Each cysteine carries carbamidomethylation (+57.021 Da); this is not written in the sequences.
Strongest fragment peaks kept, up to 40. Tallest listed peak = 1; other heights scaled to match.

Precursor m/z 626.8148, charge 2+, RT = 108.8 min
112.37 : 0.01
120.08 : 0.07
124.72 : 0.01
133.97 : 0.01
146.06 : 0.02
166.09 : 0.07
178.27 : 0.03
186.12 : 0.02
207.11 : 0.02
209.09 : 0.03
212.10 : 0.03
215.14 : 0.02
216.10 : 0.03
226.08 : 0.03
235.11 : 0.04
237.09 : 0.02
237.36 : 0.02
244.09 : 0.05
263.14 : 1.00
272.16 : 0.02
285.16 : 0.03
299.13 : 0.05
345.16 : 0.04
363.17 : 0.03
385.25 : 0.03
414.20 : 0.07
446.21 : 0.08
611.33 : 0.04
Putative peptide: FSQTLGINEPF, 60%; something else, 40%
Fragment annotation:
imm F	120.08
y1	166.09
a2	207.11
int(SQ)	216.10
int(NE-H2O)	226.08
b2	235.11
int(NE)	244.09
y2	263.14
int(TLG)	272.16
int(GIN)	285.16
b3-H2O	345.16
b3	363.17
int(TLGI)	385.25
int(GINE)	414.20
b4-H2O	446.21

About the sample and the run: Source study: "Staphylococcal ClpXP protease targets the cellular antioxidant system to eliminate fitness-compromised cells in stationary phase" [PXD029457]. The sample material stems from Staphylococcus aureus. The protease used was trypsin. MS instrument: Orbitrap Fusion Lumos.